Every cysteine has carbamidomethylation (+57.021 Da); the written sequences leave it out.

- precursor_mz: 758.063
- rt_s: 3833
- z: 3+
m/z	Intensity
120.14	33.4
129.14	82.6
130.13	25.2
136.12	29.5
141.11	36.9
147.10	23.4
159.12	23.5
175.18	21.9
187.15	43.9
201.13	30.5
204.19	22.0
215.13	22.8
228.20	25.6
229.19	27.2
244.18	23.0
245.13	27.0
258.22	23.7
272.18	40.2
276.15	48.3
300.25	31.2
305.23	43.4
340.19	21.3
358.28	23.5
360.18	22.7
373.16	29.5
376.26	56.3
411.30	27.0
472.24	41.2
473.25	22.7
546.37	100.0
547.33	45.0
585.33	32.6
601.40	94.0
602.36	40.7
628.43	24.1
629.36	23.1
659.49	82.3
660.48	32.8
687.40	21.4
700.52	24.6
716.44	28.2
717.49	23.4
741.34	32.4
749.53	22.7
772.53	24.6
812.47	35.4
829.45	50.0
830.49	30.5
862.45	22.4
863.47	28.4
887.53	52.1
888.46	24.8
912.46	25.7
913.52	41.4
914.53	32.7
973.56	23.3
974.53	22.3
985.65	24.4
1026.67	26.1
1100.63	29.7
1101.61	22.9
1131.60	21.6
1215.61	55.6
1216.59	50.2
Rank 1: VKPDCVITLDDEDLIGIATGK
Reliability: near certain
Competing matches: none found
Chemical formula: C98H166N24O35S
Theoretical neutral mass: 2271.1668 Da
Matched intensity: 35%
Backbone bonds with an ion: 13 of 20
Neutral mass: 2271.167 Da
Order not shown by the fragments: V1-K2, P3-I7, L9-D10, D11-E12
Peaks accounted for:
y_1 147.10
y_2 204.19
y_3 305.23
y_4 376.26
y_5++ 245.13
y_6 546.37
y_7 659.49
y_8 772.53
y_9 887.53
y_11 1131.60
b_2 228.20
b_7 812.47
b_8 913.52
y_1-H2O 129.14
y_4-H2O 358.28
y_6 13C 547.33
y_7 13C 660.48
y_9 13C 888.46

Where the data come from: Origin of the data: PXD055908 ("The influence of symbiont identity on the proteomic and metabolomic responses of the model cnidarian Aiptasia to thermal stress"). Organism of origin: Exaiptasia diaphana. Sample details: material: host tissue fraction (symbionts removed). Proteins were cut into peptides with trypsin. Fragmentation by HCD; spectra measured on Orbitrap Fusion Lumos. Fragment tolerance: 0.5 m/z.